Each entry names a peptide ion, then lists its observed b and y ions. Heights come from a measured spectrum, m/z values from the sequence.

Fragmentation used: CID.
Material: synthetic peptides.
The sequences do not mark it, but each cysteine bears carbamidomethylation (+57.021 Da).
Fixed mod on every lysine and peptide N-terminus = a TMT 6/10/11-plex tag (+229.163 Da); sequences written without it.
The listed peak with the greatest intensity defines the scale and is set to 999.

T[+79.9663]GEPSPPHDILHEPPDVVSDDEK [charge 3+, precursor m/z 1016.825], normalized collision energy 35
```text
pk 376.276 210 y1
pk 411.184 70 b1
pk 461.240 20 y6++
pk 468.206 10 b2
pk 505.318 240 y2
pk 510.774 10 y7++
pk 556.752 40 b8++
pk 568.288 10 y8++
pk 597.248 180 b3
pk 614.266 210 b9++
pk 616.814 50 y9++
pk 620.345 170 y3
pk 665.340 470 y10++
pk 670.808 90 b10++
pk 694.301 40 b4
pk 727.350 140 b11++
pk 729.862 40 y11++
pk 735.372 50 y4
pk 781.333 90 b5
pk 795.879 120 b12++
pk 798.391 140 y12++
pk 822.404 160 y5
pk 854.933 100 y13++
pk 860.401 739 b13++
pk 878.386 110 b6
pk 908.927 70 b14++
pk 911.475 200 y14++
pk 921.473 160 y6
pk 957.453 120 b15++
pk 968.989 470 y15++
pk 975.439 210 b7
pk 1020.541 80 y7
pk 1037.518 40 y16++
pk 1064.501 50 b17++
pk 1112.498 40 b8
pk 1134.571 240 y18++
pk 1135.568 160 y8
pk 1157.551 30 b19++
pk 1215.065 70 b20++
pk 1226.613 420 y20++
pk 1227.524 260 b9
pk 1232.621 110 y9
pk 1272.578 110 b21++
pk 1291.135 30 y21++
pk 1319.645 170 y22++
pk 1329.674 999 y10
pk 1337.100 30 b22++
pk 1340.609 50 b10
pk 1453.693 50 b11
pk 1458.716 100 y11
pk 1590.751 20 b12
pk 1595.775 60 y12
pk 1708.859 10 y13
pk 1719.794 60 b13
pk 1821.943 20 y14
```

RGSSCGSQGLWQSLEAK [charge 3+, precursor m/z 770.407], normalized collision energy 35
```text
pk 288.681 18 y3++
pk 345.223 123 y4++
pk 376.276 280 y1
pk 386.271 35 b1
pk 443.293 18 b2
pk 447.313 298 y2
pk 525.253 70 b8++
pk 530.325 35 b3
pk 545.808 35 y7++
pk 553.764 175 b9++
pk 576.355 368 y3
pk 602.350 18 y8++
pk 610.306 438 b10++
pk 617.357 70 b4
pk 630.861 53 y9++
pk 689.440 368 y4
pk 694.890 140 y10++
pk 703.346 350 b11++
pk 738.406 999 y11++
pk 776.472 298 y5
pk 777.388 105 b5
pk 810.891 403 b13++
pk 834.409 53 b6
pk 846.932 35 y13++
pk 867.433 315 b14++
pk 890.448 18 y14++
pk 904.530 228 y6
pk 921.441 35 b7
pk 931.954 315 b15++
pk 933.964 35 y15++
pk 962.475 53 y16++
pk 967.473 245 b16++
pk 1049.500 70 b8
pk 1090.609 123 y7
pk 1106.521 35 b9
pk 1203.693 35 y8
pk 1219.605 158 b10
pk 1260.715 35 y9
pk 1405.684 70 b11
```

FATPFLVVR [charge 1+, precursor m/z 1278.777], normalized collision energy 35
```text
pk 377.239 50 b1
pk 448.276 130 b2
pk 486.340 20 y4
pk 549.323 410 b3
pk 730.461 130 y6
pk 793.445 290 b5
pk 831.509 50 y7
pk 902.546 50 y8
pk 906.529 719 b6
pk 1005.597 999 b7
pk 1104.666 839 b8
```

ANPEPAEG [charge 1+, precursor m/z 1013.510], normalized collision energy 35
```text
pk 301.207 40 b1
pk 373.172 100 y4
pk 415.250 370 b2
pk 512.303 70 b3
pk 599.267 70 y6
pk 641.346 999 b4
pk 713.310 60 y7
pk 738.398 40 b5
pk 809.435 160 b6
pk 938.478 500 b7
```

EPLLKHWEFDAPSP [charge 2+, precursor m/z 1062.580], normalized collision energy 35
```text
pk 359.213 30 b1
pk 569.350 10 b3
pk 681.919 30 b7++
pk 682.434 30 b4
pk 746.440 70 b8++
pk 819.974 70 b9++
pk 877.488 999 b10++
pk 883.477 30 y13++
pk 913.006 310 b11++
pk 961.532 50 b12++
pk 1005.048 100 b13++
pk 1039.692 40 b5
pk 1085.469 20 y9
pk 1176.750 30 b6
pk 1362.830 10 b7
pk 1442.727 10 y10
pk 1491.872 10 b8
pk 1753.968 30 b10
pk 1765.948 20 y13
pk 1825.005 20 b11
```

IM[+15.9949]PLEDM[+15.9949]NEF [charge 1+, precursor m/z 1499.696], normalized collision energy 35
```text
pk 490.290 150 b2
pk 671.234 21 y5
pk 700.427 118 b4
pk 800.277 21 y6
pk 829.469 322 b5
pk 913.361 11 y7
pk 944.496 999 b6
pk 1010.414 354 y8
pk 1091.531 86 b7
pk 1157.449 172 y9
pk 1205.574 129 b8
pk 1334.617 516 b9
```

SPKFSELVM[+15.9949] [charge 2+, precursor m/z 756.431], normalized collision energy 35
```text
pk 317.202 30 b1
pk 459.794 10 b4++
pk 503.310 20 b5++
pk 567.832 190 b6++
pk 624.374 480 b7++
pk 673.908 999 b8++
pk 741.349 10 y6
pk 918.581 10 b4
pk 1134.656 20 b6
pk 1195.659 40 y8
pk 1247.740 30 b7
pk 1346.808 20 b8
```

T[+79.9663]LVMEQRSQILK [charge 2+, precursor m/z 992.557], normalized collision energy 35
```text
pk 376.276 390 y1
pk 411.184 90 b1
pk 487.321 10 y6++
pk 489.360 230 y2
pk 524.268 40 b2
pk 551.351 100 y7++
pk 584.293 20 b7++
pk 602.444 130 y3
pk 615.872 20 y8++
pk 623.337 170 b3
pk 627.809 10 b8++
pk 681.392 110 y9++
pk 691.839 30 b9++
pk 730.502 160 y4
pk 748.381 40 b10++
pk 754.377 110 b4
pk 787.469 999 y11++
pk 804.923 709 b11++
pk 817.534 250 y5
pk 883.420 370 b5
pk 973.636 160 y6
pk 1011.478 40 b6
pk 1101.694 549 y7
pk 1167.579 30 b7
pk 1230.737 150 y8
pk 1361.777 460 y9
pk 1382.670 50 b9
pk 1460.846 210 y10
pk 1495.754 90 b10
pk 1573.930 280 y11
pk 1608.838 200 b11
```

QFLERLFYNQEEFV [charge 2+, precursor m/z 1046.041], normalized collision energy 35
```text
pk 358.229 30 b1
pk 505.297 30 b2
pk 582.342 20 b7++
pk 618.381 50 b3
pk 663.874 40 b8++
pk 672.833 20 y10++
pk 720.896 90 b9++
pk 747.424 100 b4
pk 765.341 20 y6
pk 784.925 140 b10++
pk 793.896 40 y12++
pk 849.446 370 b11++
pk 903.525 70 b5
pk 913.967 999 b12++
pk 928.405 40 y7
pk 987.502 599 b13++
pk 1016.609 60 b6
pk 1163.677 110 b7
pk 1326.741 70 b8
pk 1344.658 60 y10
pk 1440.784 50 b9
pk 1473.701 20 y11
pk 1568.842 30 b10
pk 1586.785 10 y12
pk 1697.885 20 b11
pk 1733.853 20 y13
```

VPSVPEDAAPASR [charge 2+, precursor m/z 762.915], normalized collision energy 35
```text
pk 329.239 350 b1
pk 430.241 40 y4
pk 457.222 20 y9++
pk 501.278 40 y5
pk 513.323 50 b3
pk 572.315 919 y6
pk 598.799 40 y12++
pk 612.392 220 b4
pk 687.342 150 y7
pk 709.445 20 b5
pk 838.487 90 b6
pk 913.437 310 y9
pk 953.514 569 b7
pk 1012.506 20 y10
pk 1024.551 40 b8
pk 1095.588 70 b9
pk 1099.538 30 y11
pk 1196.591 999 y12
pk 1350.710 20 b12
```